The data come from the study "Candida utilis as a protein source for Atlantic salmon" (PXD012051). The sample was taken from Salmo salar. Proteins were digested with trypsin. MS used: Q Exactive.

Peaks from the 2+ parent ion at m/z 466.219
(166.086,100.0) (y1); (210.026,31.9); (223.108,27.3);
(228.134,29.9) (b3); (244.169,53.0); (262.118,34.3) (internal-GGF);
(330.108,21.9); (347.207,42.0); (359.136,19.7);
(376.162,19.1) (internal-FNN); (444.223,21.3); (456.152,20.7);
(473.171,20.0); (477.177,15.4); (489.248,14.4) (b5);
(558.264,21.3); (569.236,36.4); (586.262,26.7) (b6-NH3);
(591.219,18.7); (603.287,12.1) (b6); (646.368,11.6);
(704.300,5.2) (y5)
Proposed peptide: IGGFNNYF
Probability: 0.98
Modified residues: none | Theoretical neutral mass: 930.4236 Da | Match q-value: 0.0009 | Measured neutral mass: 930.423 Da | Order not fixed by the main ion series: I1-G3, F4-N5